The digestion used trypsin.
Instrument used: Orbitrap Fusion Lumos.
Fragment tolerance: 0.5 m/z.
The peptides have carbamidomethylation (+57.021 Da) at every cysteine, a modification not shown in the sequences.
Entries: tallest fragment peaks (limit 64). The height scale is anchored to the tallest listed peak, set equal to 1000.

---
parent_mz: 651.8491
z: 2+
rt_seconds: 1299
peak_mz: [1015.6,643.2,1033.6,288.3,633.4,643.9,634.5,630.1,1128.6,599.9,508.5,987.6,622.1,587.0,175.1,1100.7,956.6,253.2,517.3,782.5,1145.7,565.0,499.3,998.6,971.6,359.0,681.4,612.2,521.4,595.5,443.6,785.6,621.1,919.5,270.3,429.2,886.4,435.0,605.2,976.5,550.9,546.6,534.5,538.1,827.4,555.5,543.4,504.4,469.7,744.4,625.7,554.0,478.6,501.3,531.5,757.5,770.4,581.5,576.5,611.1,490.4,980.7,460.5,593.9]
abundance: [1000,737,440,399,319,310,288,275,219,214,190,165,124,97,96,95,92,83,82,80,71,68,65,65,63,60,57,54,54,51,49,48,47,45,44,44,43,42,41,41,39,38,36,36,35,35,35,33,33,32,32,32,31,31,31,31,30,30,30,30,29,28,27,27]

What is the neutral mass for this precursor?
Taking the proton mass 1.00728 off the m/z and then multiplying by 2 gives 1301.684 Da.

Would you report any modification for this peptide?
Modifications to report: none.

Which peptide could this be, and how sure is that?
IRGGHTYTEIR, probability 0.99

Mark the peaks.
175.1 (y1) | 253.2 (b2-NH3) | 288.3 (y2) | 501.3 (y4-NH3) | 504.4 (b5-NH3) | 508.5 (b9(2+) or y9-H2O(2+)) | 517.3 (y9(2+)) | 521.4 (b5) | 595.5 (y10(2+)) | 643.2 (parent-H2O(2+)) | 681.4 (y5) | 757.5 (a7) | 782.5 (y6) | 785.6 (b7) | 886.4 (b8) | 919.5 (y7) | 976.5 (y8) | 987.6 (a9) | 998.6 (b9-NH3) | 1015.6 (b9) | 1033.6 (y9) | 1100.7 (a10) | 1128.6 (b10)

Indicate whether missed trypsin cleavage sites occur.
1 missed: after R2.

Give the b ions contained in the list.
b5, b7, b8, b9 and b10.

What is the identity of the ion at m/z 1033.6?
It is y9 at m/z 1033.6: the last 9 residues (GGHTYTEIR), charge 1+.

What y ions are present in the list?
y1, y2, y5, y6, y7, y8, y9 and y10.